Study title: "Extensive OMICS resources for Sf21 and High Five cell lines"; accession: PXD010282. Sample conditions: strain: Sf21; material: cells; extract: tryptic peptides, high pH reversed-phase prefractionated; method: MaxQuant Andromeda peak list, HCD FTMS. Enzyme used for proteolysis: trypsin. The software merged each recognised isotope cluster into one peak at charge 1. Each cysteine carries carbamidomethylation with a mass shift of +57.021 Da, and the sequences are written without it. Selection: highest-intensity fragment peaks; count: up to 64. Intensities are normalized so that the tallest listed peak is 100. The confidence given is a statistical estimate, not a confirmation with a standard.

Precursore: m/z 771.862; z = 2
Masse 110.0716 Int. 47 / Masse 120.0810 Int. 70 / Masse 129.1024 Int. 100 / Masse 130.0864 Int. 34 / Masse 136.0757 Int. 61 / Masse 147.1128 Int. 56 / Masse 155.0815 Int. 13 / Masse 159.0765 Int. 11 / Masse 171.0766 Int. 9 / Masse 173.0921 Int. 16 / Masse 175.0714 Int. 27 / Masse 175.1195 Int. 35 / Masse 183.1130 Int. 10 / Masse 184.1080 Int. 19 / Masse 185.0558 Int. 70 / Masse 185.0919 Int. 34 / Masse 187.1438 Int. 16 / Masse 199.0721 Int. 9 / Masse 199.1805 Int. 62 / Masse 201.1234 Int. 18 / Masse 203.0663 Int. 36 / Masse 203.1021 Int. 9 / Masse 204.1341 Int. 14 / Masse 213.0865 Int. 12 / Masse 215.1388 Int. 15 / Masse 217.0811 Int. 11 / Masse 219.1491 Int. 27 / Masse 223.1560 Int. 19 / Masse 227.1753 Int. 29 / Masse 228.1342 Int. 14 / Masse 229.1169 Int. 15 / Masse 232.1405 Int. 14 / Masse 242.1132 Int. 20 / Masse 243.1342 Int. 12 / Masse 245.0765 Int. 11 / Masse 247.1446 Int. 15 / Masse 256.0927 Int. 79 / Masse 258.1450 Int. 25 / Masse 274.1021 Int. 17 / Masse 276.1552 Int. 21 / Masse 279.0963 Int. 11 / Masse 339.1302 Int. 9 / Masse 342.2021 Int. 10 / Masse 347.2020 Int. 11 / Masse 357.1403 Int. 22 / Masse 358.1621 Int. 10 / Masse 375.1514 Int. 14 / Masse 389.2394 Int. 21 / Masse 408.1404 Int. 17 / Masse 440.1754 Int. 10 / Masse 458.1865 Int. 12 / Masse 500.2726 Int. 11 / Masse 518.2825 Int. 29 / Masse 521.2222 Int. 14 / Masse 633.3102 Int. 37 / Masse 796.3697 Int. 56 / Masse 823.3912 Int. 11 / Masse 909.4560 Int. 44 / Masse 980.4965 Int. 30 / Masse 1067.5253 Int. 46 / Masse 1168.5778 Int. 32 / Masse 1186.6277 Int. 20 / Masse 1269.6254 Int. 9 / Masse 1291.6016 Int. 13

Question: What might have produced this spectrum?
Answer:
1. DSATTSALYDELEK, probability 99%

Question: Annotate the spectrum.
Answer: {"147.1128": "y1 +K", "276.1552": "y2 +E", "389.2394": "y3 +L", "518.2825": "y4 +E", "633.3102": "y5 +D", "796.3697": "y6 +Y", "909.4560": "y7 +L", "980.4965": "y8 +A", "1067.5253": "y9 +S", "1168.5778": "y10 +T", "1269.6254": "y11 +T", "203.0663": "b2 +DS", "274.1021": "b3 +A", "375.1514": "b4 +T", "129.1024": "y1-H2O", "130.0864": "y1-NH3", "258.1450": "y2-H2O", "500.2726": "y4-H2O", "185.0558": "b2-H2O", "256.0927": "b3-H2O", "357.1403": "b4-H2O", "458.1865": "b5-H2O", "175.0714": "a2", "155.0815": "int AT-H2O", "159.0765": "int SA", "173.0921": "int AT", "185.0919": "int TT-H2O", "203.1021": "int TT", "215.1388": "int EL-CO", "217.0811": "int DE-CO", "243.1342": "int EL", "245.0765": "int DE", "279.0963": "int YD", "358.1621": "int DEL", "408.1404": "int YDE", "521.2222": "int LYDE", "136.0757": "imm Y"}

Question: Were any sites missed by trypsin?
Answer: There are none.

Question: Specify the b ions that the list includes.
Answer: b2, b3 and b4.

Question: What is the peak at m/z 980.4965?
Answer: Peak m/z 980.4965 -> y8: the last 8 residues (ALYDELEK), charge 1+.